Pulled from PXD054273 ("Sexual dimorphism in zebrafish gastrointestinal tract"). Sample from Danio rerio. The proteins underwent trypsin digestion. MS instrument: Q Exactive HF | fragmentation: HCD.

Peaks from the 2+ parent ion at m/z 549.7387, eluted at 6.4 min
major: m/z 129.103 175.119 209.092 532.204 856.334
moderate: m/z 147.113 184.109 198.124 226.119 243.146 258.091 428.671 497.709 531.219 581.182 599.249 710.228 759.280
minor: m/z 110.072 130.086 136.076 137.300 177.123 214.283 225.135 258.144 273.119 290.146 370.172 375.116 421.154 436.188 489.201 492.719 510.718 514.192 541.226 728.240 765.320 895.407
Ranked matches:
- NKPC[Carbamidomethyl]YC[Carbamidomethyl]EK [firm, 99%]
PTMs: carbamidomethylation on C4 and carbamidomethylation on C6
Chemical formula: C45H71N13O15S2
Calculated mass: 1097.4634 Da
Error: -0.5 ppm
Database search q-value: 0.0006
Measured neutral mass: 1097.463 Da
Identified fragments:
856.334 → y6
129.103 → y1-H2O
226.119 → b2-NH3
428.671 → y6^2+
599.249 → y4
759.280 → y5
243.146 → b2
147.113 → y1
710.228 → int(PC[Carbamidomethyl]YC[Carbamidomethyl]E)
258.091 → int(PC[Carbamidomethyl])
581.182 → int(PC[Carbamidomethyl]YC[Carbamidomethyl])
225.135 → b2-H2O
436.188 → y3
541.226 → precursor-NH3^2+
492.719 → y7^2+
130.086 → y1-NH3
136.076 → immonium Y
421.154 → int(PC[Carbamidomethyl]Y)
258.144 → y2-H2O